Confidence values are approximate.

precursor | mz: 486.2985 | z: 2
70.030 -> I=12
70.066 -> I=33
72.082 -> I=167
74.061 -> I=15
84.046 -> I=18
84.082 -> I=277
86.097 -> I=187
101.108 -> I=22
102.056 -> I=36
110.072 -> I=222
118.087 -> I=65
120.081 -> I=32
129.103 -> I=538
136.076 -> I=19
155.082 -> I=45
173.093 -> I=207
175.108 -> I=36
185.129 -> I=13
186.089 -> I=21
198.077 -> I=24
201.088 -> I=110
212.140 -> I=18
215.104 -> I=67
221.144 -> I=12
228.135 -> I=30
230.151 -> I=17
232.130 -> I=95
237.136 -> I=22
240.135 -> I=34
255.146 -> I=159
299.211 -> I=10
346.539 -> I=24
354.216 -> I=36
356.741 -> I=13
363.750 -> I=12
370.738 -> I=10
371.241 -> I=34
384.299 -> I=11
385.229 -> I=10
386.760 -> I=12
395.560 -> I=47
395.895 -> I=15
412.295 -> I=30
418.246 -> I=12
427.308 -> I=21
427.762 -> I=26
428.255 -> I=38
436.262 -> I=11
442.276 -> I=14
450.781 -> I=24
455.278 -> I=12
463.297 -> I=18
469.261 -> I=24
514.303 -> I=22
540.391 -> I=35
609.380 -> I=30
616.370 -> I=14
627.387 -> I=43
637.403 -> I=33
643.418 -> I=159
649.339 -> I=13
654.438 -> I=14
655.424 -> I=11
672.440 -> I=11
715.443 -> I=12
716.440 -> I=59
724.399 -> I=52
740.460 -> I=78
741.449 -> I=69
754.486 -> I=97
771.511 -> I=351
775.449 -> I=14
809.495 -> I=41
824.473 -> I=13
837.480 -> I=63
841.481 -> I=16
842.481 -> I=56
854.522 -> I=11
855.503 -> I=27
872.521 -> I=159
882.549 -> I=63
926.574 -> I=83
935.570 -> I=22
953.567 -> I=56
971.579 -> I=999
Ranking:
* AEKGKILNV [0.99]
Calculated monoisotopic mass: 970.5811 Da | Precursor mass error: +1.4 ppm | Intensity explained: 40% | Bonds covered: 7 of 8 | Protein match: Protein ITPRID2 (ITPRID2, P28290) | Location: 321-329
What each peak is: 72.082 V immonium, 84.046 E-H2O immonium, 84.082 K-NH3 immonium, 86.097 L/I immonium, 101.108 K immonium, 102.056 E immonium, 118.087 y1, 173.093 a2, 201.088 b2, 215.104 y2-NH3, 232.130 y2, 299.211 int. GKI, 370.738 b7^2+, 412.295 int. GKIL, 427.308 int. KGKI, 427.762 b8^2+, 442.276 y8-NH3^2+, 450.781 y8^2+, 514.303 b5, 609.380 b6-H2O, 627.387 b6, 643.418 y6, 740.460 b7, 754.486 y7-NH3, 771.511 y7, 837.480 b8-NH3, 854.522 b8, 882.549 y8-H2O

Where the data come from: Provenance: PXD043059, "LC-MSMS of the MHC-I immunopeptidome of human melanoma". Organism(s): Homo sapiens. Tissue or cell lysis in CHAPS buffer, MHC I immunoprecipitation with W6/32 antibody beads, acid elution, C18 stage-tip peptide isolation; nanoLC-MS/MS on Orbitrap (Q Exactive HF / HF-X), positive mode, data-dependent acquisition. Recorded for this sample: extract: MHC class I immunoprecipitated peptides. Protease: none.